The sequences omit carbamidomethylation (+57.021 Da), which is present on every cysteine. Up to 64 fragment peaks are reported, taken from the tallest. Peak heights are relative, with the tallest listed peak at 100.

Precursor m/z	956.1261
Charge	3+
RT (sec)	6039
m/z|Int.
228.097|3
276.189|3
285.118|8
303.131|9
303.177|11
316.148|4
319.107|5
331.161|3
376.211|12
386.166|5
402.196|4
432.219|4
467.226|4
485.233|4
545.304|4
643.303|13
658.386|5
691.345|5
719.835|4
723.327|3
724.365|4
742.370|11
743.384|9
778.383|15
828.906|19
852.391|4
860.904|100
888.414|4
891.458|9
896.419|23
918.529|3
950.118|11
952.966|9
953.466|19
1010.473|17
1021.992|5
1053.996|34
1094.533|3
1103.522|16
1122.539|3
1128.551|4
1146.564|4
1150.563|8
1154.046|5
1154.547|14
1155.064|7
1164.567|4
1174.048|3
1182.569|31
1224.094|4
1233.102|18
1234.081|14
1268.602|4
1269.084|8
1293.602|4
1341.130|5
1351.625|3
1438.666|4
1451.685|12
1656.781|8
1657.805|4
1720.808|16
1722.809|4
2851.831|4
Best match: VSGSATGTVSDLAPGQSGMDDM[+15.9949]KLLEQR
Probability correct: 55%
Other contenders: VSGSATGTVSDLAPGQSGM[+15.9949]DDMKLLEQR (prob. 45%)
The doubt is over which residue is modified.
Peaks accounted for, assuming the first: 303.177 = y2 | 432.219 = y3 | 545.304 = y4 | 658.386 = y5 | 1351.625 = y11 | 1438.666 = y12 | 719.835 = y12++ | 1720.808 = y15 | 860.904 = y15++ | 896.419 = y16++ | 952.966 = y17++ | 1010.473 = y18++ | 1053.996 = y19++ | 1103.522 = y20++ | 1154.046 = y21++ | 1182.569 = y22++ | 1268.602 = y24++ | 331.161 = b4 | 402.196 = b5 | 1146.564 = b13 | 828.906 = y15-CH4SO++ | 852.391 = y15-NH3++ | 1021.992 = y19-CH4SO++ | 1094.533 = y20-H2O++ | 1150.563 = y22-CH4SO++ | 1174.048 = y22-NH3++ | 1224.094 = y23-H2O++ | 485.233 = b6-H2O | 643.303 = b8-H2O | 742.370 = b9-H2O | 1128.551 = b13-H2O | 950.118 = prec-H2O+++ | 303.131 = internal SGSA | 316.148 = internal SDL | 953.466 = y17++ isotope | 1154.547 = y21++ isotope

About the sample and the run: Species sampled: Homo sapiens. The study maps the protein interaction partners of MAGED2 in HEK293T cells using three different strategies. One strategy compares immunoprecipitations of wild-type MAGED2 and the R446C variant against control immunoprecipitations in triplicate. Sample details: strain: HEK293T; material: cells. The sample was digested using trypsin. MS2 fragmentation method: HCD.